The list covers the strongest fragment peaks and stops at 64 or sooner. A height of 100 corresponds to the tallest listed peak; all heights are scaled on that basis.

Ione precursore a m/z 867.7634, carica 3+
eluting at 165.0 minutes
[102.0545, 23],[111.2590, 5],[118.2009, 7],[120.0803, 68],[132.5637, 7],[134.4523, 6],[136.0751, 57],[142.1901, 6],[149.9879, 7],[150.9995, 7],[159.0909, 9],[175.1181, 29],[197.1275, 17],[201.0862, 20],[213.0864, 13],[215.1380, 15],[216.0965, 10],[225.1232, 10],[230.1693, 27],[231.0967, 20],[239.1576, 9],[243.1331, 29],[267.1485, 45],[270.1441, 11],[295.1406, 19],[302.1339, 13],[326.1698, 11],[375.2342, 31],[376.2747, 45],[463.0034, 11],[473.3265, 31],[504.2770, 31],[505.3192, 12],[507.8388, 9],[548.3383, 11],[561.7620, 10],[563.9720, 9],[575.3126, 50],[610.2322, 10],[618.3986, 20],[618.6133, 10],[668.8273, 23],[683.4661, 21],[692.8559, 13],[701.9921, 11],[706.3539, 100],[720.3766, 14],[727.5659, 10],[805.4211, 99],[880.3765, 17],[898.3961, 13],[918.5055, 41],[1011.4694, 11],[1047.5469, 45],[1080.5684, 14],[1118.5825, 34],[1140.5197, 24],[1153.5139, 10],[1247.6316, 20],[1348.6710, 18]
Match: FFSGADSSVLELTEAELVMAETVR
Estimated confidence: secure, 99%
Modified residues: none | Share of listed intensity explained: 65% | Cleavages seen: 15 of 23 | Protein: 10-formyltetrahydrofolate dehydrogenase (ALDH1L1, A0ABI7XFW3) | Position in protein: 305-328 | Species: Felis catus | Order not fixed by the main ion series: S3-V9, T22-V23
Matched peaks: 175.12 = y1, 375.23 = y3, 504.28 = y4, 575.31 = y5, 706.35 = y6, 805.42 = y7, 918.51 = y8, 1047.55 = y9, 1118.58 = y10, 1247.63 = y11, 1348.67 = y12, 295.14 = b2, 898.40 = b9, 1011.47 = b10, 1140.52 = b11, 880.38 = b9-H2O, 267.15 = a2, 197.13 = int. LT-H2O, 201.09 = int. EA, 213.09 = int. TE-H2O, 215.14 = int. LT, 216.10 = int. SGA, 225.12 = int. LE-H2O, 231.10 = int. TE, 243.13 = int. LE, 302.13 = int. TEA, 102.05 = imm(E), 120.08 = imm(F)

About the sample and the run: Origin (species): Felis catus. Tissue bead-beaten in RIPA, spiked with beta-lactoglobulin, reduced, alkylated, acetone precipitated, trypsin/Lys-C digested, TMT 6-plex labelled, pooled, RP and SCX cleaned; nanoLC-MS/MS on Orbitrap Fusion Lumos, three injections per TMT set. Sample conditions: material: kidney cortex. Protein digestion was performed with trypsin. MS instrument: Orbitrap Fusion Lumos.